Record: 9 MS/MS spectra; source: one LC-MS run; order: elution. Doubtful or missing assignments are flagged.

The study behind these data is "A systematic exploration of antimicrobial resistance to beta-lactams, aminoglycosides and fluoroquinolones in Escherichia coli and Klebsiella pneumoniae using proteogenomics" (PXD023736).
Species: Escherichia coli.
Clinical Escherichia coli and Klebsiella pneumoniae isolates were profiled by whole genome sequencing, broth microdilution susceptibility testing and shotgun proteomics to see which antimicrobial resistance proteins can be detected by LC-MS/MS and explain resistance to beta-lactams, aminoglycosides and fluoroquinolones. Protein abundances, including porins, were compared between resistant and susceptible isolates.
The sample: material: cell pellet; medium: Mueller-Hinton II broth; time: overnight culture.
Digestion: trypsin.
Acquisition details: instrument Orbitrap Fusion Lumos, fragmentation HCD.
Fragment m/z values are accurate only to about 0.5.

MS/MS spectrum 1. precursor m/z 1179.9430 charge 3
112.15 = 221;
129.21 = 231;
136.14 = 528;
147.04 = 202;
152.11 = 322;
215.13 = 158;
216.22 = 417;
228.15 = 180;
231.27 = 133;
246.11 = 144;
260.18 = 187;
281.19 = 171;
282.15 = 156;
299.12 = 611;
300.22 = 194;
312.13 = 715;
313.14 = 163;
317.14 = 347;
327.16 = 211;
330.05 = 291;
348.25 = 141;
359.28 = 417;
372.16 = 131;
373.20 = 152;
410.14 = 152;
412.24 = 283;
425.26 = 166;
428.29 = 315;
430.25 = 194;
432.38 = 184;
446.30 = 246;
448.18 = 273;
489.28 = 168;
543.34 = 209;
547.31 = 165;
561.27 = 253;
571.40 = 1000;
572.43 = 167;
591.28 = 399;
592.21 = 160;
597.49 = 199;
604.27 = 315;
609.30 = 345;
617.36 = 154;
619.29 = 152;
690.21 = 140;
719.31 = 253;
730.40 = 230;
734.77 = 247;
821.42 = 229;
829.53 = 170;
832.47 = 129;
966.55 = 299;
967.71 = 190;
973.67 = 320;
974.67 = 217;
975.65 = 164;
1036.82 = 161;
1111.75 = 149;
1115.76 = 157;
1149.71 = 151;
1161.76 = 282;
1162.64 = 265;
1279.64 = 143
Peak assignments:
ion	m/z
y1	147.04
y2^2	152.11
y3	432.38
y4	489.28
y5	617.36
y6	730.40
y7	829.53
y8	966.55
y10^2	591.28
y28^3	1036.82
b2	216.22
b3	317.14
b4	430.25
b11^2	604.27
b3-H2O	299.12
b4-H2O	412.24
y11 or y23^2	1279.64
y8 iso1	967.71
Proposed peptide: NTTIPTKHSQVFSTAEDNQSAVTIHVLQGERK selected as M+1 - 85%
Modified residues: none | Formula: C151H246N46O52 | Calculated monoisotopic mass: 3535.8019 Da | Share of listed intensity explained: 30% | From protein: Chaperone protein DnaK (dnaK, P0A6Z0) | Protein's organism: Escherichia coli

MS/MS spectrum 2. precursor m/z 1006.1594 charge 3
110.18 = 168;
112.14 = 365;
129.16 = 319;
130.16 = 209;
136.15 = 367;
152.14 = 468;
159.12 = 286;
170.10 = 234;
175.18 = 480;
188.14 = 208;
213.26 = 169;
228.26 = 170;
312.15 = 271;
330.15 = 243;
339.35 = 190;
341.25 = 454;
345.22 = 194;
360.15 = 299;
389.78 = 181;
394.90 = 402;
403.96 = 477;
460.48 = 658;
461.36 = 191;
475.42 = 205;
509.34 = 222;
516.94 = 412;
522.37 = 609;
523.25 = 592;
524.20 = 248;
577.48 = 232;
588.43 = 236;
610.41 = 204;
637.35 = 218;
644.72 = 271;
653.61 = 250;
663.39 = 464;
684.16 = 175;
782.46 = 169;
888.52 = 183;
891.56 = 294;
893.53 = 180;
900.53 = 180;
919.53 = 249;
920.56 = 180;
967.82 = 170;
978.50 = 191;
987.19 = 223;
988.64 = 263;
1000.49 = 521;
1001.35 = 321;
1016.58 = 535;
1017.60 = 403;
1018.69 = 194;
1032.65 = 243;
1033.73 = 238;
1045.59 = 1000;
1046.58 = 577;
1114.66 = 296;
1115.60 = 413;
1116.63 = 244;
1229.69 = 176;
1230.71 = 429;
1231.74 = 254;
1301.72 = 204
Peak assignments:
ion	m/z
y1	175.18
y4	522.37
y5	637.35
y7	888.52
y9	1016.58
y10^2	577.48
y26^3	967.82
b7^2	403.96
b8	919.53
b8^2	460.48
b9	1032.65
b9^2	516.94
b11^2	653.61
b18^2	1000.49
immonium H	110.18
immonium Y	136.15
immonium W	159.12
b8 iso1	920.56
y9 iso1	1017.60
Proposed peptide: DRNHPSVIIWSLGNESGHGANHDALYR selected as M+1 - 90%
Modified residues: none | Formula: C130H195N43O41 | Calculated monoisotopic mass: 3014.4496 Da | Share of listed intensity explained: 34% | From protein: Beta-galactosidase (lacZ, Q8X685) | Protein's organism: Escherichia coli

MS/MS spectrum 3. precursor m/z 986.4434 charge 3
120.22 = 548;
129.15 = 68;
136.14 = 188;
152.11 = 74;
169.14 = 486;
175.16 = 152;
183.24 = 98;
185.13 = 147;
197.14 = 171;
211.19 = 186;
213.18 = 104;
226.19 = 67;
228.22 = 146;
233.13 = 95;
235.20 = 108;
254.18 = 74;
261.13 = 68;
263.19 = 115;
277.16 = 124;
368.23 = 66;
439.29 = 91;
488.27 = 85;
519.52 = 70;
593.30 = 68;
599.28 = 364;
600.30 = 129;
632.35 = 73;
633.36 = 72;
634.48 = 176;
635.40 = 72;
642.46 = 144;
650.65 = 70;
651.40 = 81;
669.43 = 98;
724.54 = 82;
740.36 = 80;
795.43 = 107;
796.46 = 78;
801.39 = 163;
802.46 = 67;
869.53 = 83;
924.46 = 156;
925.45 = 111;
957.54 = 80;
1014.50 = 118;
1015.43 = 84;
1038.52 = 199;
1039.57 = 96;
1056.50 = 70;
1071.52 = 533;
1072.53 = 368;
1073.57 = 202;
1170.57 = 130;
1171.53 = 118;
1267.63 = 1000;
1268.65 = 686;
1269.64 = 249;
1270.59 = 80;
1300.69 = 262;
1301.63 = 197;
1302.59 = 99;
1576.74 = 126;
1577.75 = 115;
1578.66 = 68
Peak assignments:
ion	m/z
y1	175.16
y3	439.29
y4	599.28
y6	801.39
y8	957.54
y9	1014.50
y10	1071.52
y11	1170.57
y12	1267.63
y12^2	634.48
b2	228.22
b4	488.27
b6	632.35
b7	795.43
b8	924.46
b9	1038.52
b10^2	593.30
b11	1300.69
b12^2	724.54
b13	1576.74
b2-NH3	211.19
immonium F	120.22
immonium Y	136.14
y4 iso1	600.30
y6 iso1	802.46
b8 iso1	925.45
y9 iso1	1015.43
b9 iso1	1039.57
y10 iso1	1072.53
y11 iso1	1171.53
y12 iso1	1268.65
b11 iso1	1301.63
b13 iso1	1577.75
Proposed peptide: ARPYSGYENFDFEIPVGGGVSDC[Carbamidomethyl]YTR selected as M+1 - 80%; or ARPYSGYEN[Deamidated]FDFEIPVGGGVSDC[Carbamidomethyl]YTR - 10%
From protein: NADH-quinone oxidoreductase subunit C/D (nuoC, Q8XCW9) | Protein's organism: Escherichia coli

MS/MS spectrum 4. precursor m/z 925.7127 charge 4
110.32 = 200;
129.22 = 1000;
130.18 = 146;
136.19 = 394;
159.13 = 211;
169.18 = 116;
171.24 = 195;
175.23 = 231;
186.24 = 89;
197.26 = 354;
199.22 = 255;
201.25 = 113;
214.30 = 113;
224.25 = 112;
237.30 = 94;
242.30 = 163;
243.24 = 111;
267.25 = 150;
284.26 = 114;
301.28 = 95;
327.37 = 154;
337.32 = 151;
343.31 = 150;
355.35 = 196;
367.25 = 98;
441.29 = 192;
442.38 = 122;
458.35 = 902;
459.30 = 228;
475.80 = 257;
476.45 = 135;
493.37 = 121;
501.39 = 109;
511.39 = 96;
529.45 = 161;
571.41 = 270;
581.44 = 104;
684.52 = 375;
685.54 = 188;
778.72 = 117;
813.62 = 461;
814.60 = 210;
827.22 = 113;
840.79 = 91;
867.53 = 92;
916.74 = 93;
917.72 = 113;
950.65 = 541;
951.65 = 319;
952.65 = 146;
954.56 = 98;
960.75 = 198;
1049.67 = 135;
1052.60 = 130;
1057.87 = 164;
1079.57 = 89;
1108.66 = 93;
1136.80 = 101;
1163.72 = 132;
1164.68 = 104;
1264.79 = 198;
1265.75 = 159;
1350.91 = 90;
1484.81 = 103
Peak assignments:
ion	m/z
y1	175.23
y3	458.35
y4	571.41
y5	684.52
y6	813.62
y7	950.65
y8	1049.67
y9	1163.72
y10	1264.79
y12	1484.81
y13^2	778.72
y16^2	960.75
b2	242.30
b3	355.35
b5	529.45
b21^2	1136.80
y3-NH3	441.29
b2-H2O	224.25
b3-H2O	337.32
b5-H2O	511.39
a2	214.30
a3	327.37
immonium H	110.32
immonium Y	136.19
immonium W	159.13
y3 iso1	459.30
y5 iso1	685.54
y6 iso1	814.60
y7 iso1	951.65
y9 iso1	1164.68
y10 iso1	1265.75
Proposed peptide: KIISSPTWSGLEDEHVSYNAGYTNVHELIPWR selected as M+1 - 60%; or KIISSPTWSGLEDEHVSYN[Deamidated]AGYTNVHELIPWR - 25%
From protein: Respiratory nitrate reductase 1 alpha chain (narG, P09152) | Protein's organism: Escherichia coli

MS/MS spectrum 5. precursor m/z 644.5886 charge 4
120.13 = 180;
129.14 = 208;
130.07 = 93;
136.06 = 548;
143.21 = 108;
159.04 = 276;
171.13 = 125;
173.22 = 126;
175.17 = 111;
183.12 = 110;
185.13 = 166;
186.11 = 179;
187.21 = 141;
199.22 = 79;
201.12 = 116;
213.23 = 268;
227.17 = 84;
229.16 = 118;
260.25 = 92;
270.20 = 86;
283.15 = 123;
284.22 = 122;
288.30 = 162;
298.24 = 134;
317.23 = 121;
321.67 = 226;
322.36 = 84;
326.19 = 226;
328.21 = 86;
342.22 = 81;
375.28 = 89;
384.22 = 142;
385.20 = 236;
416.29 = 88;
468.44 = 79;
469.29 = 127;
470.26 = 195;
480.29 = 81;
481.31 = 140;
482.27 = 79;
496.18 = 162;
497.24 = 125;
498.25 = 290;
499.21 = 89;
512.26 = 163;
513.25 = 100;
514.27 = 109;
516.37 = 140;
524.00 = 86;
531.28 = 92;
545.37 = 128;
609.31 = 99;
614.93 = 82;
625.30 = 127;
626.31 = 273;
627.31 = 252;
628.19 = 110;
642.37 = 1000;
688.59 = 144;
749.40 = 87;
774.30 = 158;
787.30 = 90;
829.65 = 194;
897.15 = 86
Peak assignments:
ion	m/z
y1	175.17
y2	288.30
y4	545.37
y5	642.37
y8^2	524.00
b3	326.19
b4	512.26
b5	625.30
b8^2	498.25
b11^2	688.59
b14^2	829.65
y2-H2O	270.20
a2	185.13
a3	298.24
immonium Y	136.06
immonium W	159.04
Proposed peptide: [Delta:H(2)C(2)]-EGIWIEKLEHNPGQYIPQELR - 85%
Modified residues: an acetaldehyde adduct on the N-terminus | Calculated monoisotopic mass: 2574.3231 Da | Share of listed intensity explained: 38% | From protein: Fumarate hydratase class I, anaerobic (fumB, P14407) | Protein's organism: Escherichia coli

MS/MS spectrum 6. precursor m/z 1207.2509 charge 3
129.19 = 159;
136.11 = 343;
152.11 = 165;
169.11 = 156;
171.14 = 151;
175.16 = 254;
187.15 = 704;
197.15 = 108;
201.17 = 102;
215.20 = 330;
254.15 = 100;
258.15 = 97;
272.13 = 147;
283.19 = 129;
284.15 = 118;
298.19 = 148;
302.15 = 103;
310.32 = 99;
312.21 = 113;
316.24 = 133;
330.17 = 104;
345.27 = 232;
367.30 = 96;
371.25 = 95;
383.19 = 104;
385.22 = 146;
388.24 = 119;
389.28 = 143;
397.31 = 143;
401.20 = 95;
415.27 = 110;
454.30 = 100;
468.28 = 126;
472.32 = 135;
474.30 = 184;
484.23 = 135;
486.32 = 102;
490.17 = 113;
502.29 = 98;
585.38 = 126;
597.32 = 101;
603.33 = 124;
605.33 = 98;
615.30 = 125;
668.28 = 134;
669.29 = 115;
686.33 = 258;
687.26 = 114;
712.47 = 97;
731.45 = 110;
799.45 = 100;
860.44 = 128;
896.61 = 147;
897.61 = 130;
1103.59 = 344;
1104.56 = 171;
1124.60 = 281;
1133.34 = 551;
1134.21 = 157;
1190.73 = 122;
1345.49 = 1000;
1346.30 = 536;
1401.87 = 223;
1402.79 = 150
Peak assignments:
ion	m/z
y1	175.16
y3	345.27
y4	474.30
y5	603.33
y5^2	302.15
y6	731.45
y7	860.44
y9	1103.59
y19^2	1133.34
y20^2	1190.73
y23^2	1345.49
y24^2	1401.87
b2	215.20
b3	316.24
y5-H2O	585.38
b2-H2O	197.15
b3-H2O	298.19
b4-H2O	385.22
b5-H2O	486.32
b6-H2O	615.30
b7-H2O	686.33
b8-H2O	799.45
a2	187.15
a6	605.33
immonium Y	136.11
b7-H2O iso1	687.26
y9 iso1	1104.56
Proposed peptide: TITSTEALLPVLDQVREQGYGEDNEEQEEGLR selected as M+1 - 45%; or TITSTEALLPVLDQVREQGYGEDN[Deamidated]EEQEEGLR - 20%; or TITSTEALLPVLDQVREQ[Deamidated]GYGEDNEEQEEGLR - 10%; or TITSTEALLPVLDQ[Deamidated]VREQGYGEDNEEQEEGLR - 10%
From protein: HTH-type transcriptional regulator KdgR (kdgR, P76268) | Protein's organism: Escherichia coli

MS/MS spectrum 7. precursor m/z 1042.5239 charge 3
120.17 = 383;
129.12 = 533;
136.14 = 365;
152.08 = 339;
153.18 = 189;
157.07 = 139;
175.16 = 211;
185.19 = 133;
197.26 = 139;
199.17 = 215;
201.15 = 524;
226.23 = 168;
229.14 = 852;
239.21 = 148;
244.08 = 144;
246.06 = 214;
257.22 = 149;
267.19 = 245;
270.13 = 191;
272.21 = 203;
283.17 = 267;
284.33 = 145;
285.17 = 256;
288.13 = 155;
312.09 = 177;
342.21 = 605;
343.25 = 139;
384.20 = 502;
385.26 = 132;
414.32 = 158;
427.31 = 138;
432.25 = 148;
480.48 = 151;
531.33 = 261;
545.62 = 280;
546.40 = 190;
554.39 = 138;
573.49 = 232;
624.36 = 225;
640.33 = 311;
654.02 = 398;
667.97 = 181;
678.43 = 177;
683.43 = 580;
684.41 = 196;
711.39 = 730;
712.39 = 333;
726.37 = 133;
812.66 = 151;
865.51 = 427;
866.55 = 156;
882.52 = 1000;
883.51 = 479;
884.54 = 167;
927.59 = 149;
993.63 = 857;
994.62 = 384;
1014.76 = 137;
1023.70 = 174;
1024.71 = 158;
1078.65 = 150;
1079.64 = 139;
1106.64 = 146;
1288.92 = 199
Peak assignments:
ion	m/z
y3	384.20
y4	531.33
y5	678.43
b4	480.48
b5	640.33
b6	711.39
b8	865.51
b9	993.63
b12^2	667.97
b17^2	927.59
b19^2	1014.76
y2-H2O	229.14
a1	129.12
a2	226.23
a6	683.43
immonium F	120.17
immonium Y	136.14
y3 iso1	385.26
b6 iso1	712.39
b8 iso1	866.55
b9 iso1	994.62
Proposed peptide: RPLLC[Carbamidomethyl]APGKPMLLGFSDSSYQ[Deamidated]KFFHEV - 40%; or RPLLC[Carbamidomethyl]APGKPMLLGFSDSSYQKFFHEV selected as M+1 - 35%
The 1 Da shift has two readings: isotope or deamidation.

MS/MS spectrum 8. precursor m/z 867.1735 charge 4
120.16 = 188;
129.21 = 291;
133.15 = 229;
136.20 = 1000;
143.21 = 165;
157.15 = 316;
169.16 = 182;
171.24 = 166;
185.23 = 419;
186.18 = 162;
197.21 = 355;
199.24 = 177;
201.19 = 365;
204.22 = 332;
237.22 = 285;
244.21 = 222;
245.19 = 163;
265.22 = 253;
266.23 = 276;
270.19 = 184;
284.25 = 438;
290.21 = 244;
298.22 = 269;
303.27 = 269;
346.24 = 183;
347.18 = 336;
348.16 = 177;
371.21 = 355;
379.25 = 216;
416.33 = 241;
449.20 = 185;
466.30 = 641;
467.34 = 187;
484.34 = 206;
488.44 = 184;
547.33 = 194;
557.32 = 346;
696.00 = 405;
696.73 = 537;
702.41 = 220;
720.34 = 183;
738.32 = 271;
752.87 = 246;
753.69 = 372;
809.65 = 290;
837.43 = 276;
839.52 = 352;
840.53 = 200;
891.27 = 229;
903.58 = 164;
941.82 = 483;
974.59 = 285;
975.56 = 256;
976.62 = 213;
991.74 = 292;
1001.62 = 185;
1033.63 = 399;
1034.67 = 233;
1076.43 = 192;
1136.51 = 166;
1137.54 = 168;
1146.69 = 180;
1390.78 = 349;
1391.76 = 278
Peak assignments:
ion	m/z
y2	204.22
y3	303.27
y4	416.33
y5^2	266.23
y7	702.41
y8	839.52
y10	1033.63
y11	1146.69
y13	1390.78
y13^2	696.00
y14^2	753.69
y17^2	941.82
y18^2	991.74
b6	738.32
b7	837.43
y1-H2O	129.21
b3-H2O	371.21
b5-H2O	557.32
b6-H2O	720.34
a2	201.19
a5	547.33
immonium F	120.16
immonium Y	136.20
y8 iso1	840.53
y10 iso1	1034.67
y13 iso1	1391.76
Proposed peptide: EVC[Carbamidomethyl]EGYVYNSIGIVTYLN[Deamidated]PFIGHHNGDIVGK - 55%; or EVC[Carbamidomethyl]EGYVYN[Deamidated]SIGIVTYLNPFIGHHNGDIVGK - 30%
The fragments leave the site open.
From protein: Aspartate ammonia-lyase (aspA, Q8XDS0) | Protein's organism: Escherichia coli

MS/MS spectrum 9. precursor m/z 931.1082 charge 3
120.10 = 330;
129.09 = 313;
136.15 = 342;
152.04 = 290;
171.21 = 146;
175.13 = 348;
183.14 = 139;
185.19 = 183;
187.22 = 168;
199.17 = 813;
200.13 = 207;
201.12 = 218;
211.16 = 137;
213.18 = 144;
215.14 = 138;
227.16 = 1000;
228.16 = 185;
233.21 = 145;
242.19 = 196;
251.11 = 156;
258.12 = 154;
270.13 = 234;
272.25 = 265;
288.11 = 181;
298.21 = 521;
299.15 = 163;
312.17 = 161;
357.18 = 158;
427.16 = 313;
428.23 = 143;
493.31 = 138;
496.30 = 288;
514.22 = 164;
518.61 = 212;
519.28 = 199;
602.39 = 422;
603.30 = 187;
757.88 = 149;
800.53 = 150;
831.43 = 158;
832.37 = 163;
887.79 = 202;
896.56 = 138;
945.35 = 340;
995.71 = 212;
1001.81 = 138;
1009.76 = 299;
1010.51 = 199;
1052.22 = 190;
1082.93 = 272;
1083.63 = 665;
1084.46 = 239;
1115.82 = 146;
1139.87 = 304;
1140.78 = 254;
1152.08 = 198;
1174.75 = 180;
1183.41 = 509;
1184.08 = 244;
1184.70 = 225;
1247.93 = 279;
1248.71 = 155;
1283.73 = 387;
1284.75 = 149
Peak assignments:
ion	m/z
y1	175.13
y6	602.39
y13^2	757.88
y14^2	831.43
y16^2	945.35
y17^2	1009.76
y18^2	1082.93
y19^2	1139.87
y20^2	1183.41
y21^2	1247.93
y21^3	832.37
b2	227.16
b3	298.21
b4	427.16
b5	514.22
b19^2	1152.08
y2-NH3	215.14
b5-H2O	496.30
a2	199.17
a3	270.13
immonium F	120.10
immonium Y	136.15
y6 iso1	603.30
Proposed peptide: [Delta:H(2)C(2)]-EAAESLFENLFFSEDRYDLSAVGR - 85%
Modified residues: an acetaldehyde adduct on the N-terminus | Calculated monoisotopic mass: 2790.3137 Da | Share of listed intensity explained: 48% | From protein: DNA-directed RNA polymerase subunit beta (rpoB, P0A8V4) | Protein's organism: Escherichia coli